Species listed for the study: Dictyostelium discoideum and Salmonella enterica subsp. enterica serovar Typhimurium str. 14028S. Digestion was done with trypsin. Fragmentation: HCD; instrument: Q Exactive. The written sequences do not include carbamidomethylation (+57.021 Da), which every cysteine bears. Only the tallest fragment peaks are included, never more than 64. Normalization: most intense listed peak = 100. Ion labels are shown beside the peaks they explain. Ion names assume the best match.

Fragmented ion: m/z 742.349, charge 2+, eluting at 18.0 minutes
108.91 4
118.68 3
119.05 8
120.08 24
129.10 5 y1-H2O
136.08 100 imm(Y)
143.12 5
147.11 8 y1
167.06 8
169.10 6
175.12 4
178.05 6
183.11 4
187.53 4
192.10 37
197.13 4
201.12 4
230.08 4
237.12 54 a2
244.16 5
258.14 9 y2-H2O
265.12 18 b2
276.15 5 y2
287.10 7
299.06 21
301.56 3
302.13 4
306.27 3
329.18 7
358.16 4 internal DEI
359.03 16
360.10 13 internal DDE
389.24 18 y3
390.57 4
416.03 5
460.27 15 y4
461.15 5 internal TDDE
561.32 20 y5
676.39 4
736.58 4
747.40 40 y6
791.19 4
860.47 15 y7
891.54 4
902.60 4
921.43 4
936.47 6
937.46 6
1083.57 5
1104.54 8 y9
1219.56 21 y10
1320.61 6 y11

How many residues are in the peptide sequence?
Residue count: 12.

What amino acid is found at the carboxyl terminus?
K (lysine).

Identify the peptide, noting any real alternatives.
YTDDEIWTALEK [0.99]

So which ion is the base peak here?
It is imm(Y) at m/z 136.08: the immonium ion of tyrosine.

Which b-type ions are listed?
b2.